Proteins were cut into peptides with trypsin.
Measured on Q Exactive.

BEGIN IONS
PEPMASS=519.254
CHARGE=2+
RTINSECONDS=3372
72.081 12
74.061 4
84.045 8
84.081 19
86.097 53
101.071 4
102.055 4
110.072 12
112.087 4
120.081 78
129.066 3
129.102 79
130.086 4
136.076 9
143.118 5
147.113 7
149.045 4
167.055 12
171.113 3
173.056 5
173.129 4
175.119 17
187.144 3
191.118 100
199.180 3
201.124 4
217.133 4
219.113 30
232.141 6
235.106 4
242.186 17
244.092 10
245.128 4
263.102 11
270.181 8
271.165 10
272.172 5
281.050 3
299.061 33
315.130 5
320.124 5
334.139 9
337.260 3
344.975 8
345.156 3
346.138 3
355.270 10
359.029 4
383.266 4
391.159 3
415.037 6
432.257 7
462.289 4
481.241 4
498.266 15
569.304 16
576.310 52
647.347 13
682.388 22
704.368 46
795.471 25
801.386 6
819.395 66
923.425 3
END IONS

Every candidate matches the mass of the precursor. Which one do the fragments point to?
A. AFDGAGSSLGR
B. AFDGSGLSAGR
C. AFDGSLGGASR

Answer: A

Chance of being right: 99%
Annotated peaks: 86.097 [imm(L/I)]; 101.071 [internal GA-CO]; 112.087 [imm(R-NH3)]; 120.081 [imm(F)]; 129.066 [internal GA]; 143.118 [internal LG-CO]; 171.113 [internal LG]; 173.056 [internal DG]; 173.129 [internal SL-CO]; 175.119 [y1]; 191.118 [a2]; 201.124 [internal SL]; 219.113 [b2]; 232.141 [y2]; 235.106 [internal FD-CO]; 244.092 [internal DGA]; 263.102 [internal FD]; 320.124 [internal FDG]; 334.139 [b3]; 391.159 [b4]; 432.257 [y4]; 576.310 [y6]; 647.347 [y7]; 704.368 [y8]; 801.386 [y9-H2O]; 819.395 [y9]
Likely interfering peptide: IKIIAPPER, charge 2, m/z 518.83; its peaks: 242.186 [b2]; 355.270 [b3]; 498.266 [y4]; 569.304 [y5]; 682.388 [y6]; 795.471 [y7]